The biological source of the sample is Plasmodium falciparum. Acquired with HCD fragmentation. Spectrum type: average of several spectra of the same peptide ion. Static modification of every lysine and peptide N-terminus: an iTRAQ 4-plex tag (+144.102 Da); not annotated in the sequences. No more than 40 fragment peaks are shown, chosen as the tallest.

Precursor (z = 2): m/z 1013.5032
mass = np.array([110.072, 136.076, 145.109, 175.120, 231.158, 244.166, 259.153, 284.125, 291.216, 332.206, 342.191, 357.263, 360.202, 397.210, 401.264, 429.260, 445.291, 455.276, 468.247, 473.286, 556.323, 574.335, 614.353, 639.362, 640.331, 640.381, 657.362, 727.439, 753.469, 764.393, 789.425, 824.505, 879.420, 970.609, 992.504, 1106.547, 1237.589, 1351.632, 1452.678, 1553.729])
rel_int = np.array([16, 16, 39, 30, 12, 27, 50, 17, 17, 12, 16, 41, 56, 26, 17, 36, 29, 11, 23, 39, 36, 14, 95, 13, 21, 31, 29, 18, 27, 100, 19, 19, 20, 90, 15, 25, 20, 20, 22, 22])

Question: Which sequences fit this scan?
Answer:
  NTLTTNMNLDSSSLTNR [secure]

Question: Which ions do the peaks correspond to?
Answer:
| m/z | ion |
|---|---|
| 175.120 | y1 |
| 764.393 | y7 |
| 879.420 | y8 |
| 992.504 | y9 |
| 1106.547 | y10 |
| 1237.589 | y11 |
| 1351.632 | y12 |
| 1452.678 | y13 |
| 1553.729 | y14 |
| 259.153 | b1 |
| 360.202 | b2 |
| 473.286 | b3 |
| 574.335 | b4 |
| 789.425 | b6 |
| 342.191 | b2-H2O |
| 455.276 | b3-H2O |
| 556.323 | b4-H2O |
| 231.158 | a1 |
| 332.206 | a2 |
| 445.291 | a3 |
| 145.109 | whole tag |

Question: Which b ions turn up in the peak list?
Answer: b1, b2, b3, b4 and b6.

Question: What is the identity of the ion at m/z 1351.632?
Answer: Identity of m/z 1351.632: y12 - the last 12 residues (NMNLDSSSLTNR), charge 1+.

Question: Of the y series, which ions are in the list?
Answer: y1, y7, y8, y9, y10, y11, y12, y13 and y14.